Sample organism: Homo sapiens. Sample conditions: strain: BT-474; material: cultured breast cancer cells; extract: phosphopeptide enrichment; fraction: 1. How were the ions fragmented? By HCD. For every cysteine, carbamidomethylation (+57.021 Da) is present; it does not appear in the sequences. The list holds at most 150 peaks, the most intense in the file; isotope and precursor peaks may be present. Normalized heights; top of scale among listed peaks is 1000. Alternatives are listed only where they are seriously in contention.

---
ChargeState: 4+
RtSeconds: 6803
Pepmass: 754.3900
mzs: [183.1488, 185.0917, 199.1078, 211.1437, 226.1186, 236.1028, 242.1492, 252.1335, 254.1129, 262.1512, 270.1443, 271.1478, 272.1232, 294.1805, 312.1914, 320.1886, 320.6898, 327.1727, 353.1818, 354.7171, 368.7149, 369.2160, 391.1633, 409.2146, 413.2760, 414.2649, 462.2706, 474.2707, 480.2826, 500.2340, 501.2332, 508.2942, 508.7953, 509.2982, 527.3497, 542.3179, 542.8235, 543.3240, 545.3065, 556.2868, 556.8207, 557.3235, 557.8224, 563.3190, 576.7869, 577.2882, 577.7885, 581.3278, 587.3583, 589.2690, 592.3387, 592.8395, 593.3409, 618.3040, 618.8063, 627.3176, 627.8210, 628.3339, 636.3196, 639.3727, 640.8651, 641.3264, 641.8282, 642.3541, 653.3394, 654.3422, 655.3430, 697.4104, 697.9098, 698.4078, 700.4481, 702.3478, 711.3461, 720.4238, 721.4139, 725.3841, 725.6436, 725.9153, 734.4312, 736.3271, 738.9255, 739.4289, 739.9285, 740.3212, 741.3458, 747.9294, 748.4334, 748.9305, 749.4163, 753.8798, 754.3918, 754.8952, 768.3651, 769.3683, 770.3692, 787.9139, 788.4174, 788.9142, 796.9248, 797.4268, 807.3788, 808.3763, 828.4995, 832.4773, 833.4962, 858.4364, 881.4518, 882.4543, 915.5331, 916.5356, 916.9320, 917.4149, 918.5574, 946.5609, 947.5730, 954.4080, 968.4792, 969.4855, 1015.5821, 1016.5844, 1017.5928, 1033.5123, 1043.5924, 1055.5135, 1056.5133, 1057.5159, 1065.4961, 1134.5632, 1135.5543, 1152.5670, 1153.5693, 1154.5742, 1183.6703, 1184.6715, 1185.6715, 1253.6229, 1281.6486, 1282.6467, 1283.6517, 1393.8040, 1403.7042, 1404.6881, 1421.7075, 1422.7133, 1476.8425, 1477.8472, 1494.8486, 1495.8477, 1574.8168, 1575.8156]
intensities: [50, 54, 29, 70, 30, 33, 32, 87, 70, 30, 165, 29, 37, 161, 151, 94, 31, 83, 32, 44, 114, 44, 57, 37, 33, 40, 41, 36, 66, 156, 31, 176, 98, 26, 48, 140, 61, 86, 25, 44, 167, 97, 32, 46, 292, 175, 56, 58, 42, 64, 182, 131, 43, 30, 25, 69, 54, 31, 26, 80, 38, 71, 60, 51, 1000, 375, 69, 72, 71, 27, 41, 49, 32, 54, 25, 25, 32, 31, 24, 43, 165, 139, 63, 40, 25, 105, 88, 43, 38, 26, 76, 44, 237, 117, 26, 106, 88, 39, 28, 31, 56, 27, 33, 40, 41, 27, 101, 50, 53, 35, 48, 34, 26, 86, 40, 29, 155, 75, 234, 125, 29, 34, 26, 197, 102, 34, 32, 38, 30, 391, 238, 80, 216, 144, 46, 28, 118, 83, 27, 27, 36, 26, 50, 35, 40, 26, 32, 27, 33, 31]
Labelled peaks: y2 = 262.1512; y3 = 409.2146; y4 = 556.2868; y5 = 653.3394; y5(2+) = 327.1727; y6 = 768.3651; y7 = 881.4518; y8 = 968.4792; y9 = 1055.5135; y10 = 1152.5670; y10(2+) = 576.7869; y11 = 1253.6229; y11(2+) = 627.3176; y13 = 1421.7075; y13(2+) = 711.3461; b15(2+) = 797.4268; y5-17 = 636.3196; y10-18 = 1134.5632; y11-18(2+) = 618.3040; y13-18 = 1403.7042; y13-17 = 1404.6881; y16-17(2+) = 858.4364; b6-18 = 702.3478; precursor(4+) = 754.3918; TPA-18 internal = 252.1335; PSS-18 internal = 254.1129; TPA internal = 270.1443; PSS internal = 272.1232; PLT-18 internal = 294.1805; PLT internal = 312.1914; SPAP internal = 353.1818; PAPLT internal = 480.2826; PSSLD internal = 500.2340; PPLSPA internal = 563.3190; PLTPAT internal = 581.3278; TPA internal+i = 271.1478; PSSLD internal+i = 501.2332; y10(2+)+i = 577.2882; y10(2+)+2i = 577.7885; y11-18(2+)+i = 618.8063; y11(2+)+i = 627.8210; y5+i = 654.3422; y5+2i = 655.3430; y6+i = 769.3683; y6+2i = 770.3692; y7+i = 882.4543; y8+i = 969.4855; y9+i = 1056.5133; y9+2i = 1057.5159; y10+i = 1153.5693; y10+2i = 1154.5742; y13+i = 1422.7133
Leading candidate: HIKDEPPPLSPAPLTPATPSSLDPFFSR
Estimated confidence: fairly high
Not ruled out: none
Modifications: none; Molecular formula: C139H212N34O41; Calculated monoisotopic mass: 3013.5549 Da; Mass error: -8.0 ppm; Matched intensity: 49%; Cleavages seen: 11 of 27; Taxon: Homo sapiens